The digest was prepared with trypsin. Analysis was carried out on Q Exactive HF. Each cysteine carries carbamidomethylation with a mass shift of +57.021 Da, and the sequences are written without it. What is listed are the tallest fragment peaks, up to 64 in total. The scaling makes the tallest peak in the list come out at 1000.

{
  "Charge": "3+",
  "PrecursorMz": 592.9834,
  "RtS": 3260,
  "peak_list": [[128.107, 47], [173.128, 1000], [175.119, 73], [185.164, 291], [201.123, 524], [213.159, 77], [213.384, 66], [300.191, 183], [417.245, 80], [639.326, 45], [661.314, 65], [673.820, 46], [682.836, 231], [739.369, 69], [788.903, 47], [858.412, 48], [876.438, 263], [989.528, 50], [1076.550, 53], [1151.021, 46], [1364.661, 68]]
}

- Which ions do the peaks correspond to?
  y1 175.12, y3 417.25, y5 661.31, y7 876.44, y8 989.53, y9 1076.55, y12++ 639.33, y13 1364.66, y13++ 682.84, y14++ 739.37, y15++ 788.90, b2 201.12, b3 300.19, y13-H2O++ 673.82, a2 173.13, int. IV-CO 185.16, int. IV 213.16

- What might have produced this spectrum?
  SIVISGGSSLSKEDIER (confidence 99%)

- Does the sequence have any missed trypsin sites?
  1; cleavage was missed after K12.

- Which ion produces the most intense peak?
  The peak at m/z 173.128 is the ion a2, which here means the first 2 residues (SI), charge 1+, minus CO.